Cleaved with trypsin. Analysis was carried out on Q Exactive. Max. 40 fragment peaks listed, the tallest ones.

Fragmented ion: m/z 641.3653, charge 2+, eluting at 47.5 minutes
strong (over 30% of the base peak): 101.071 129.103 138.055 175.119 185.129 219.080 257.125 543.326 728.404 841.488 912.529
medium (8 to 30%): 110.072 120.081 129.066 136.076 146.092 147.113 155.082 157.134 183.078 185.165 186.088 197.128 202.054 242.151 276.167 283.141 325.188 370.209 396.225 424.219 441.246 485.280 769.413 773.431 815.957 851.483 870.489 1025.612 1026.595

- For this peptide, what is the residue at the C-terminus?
  The residue is arginine (R).

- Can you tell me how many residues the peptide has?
  13 residues long.

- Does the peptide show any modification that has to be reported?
  No modification to report.

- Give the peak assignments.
  175.119 is y1 | 543.326 is y5 | 728.404 is y7 | 841.488 is y8 | 912.529 is y9 | 1025.612 is y10 | 129.066 is b2 | 257.125 is b3 | 370.209 is b4 | 441.246 is b5 | 424.219 is b5-NH3 | 101.071 is a2 | 155.082 is PG internal | 157.134 is LA-CO internal | 185.129 is LA internal | 186.088 is GQ internal | 242.151 is QL internal | 283.141 is GQP internal | 396.225 is LGQP internal

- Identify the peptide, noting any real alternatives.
  AGQLALGQPGTIR
Estimated probability: 99%

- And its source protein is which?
  Efflux transporter, RND family, MFP subunit (Pden_3301, A1B785), residues 237 to 249.

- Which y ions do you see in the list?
  y1, y5, y7, y8, y9 and y10.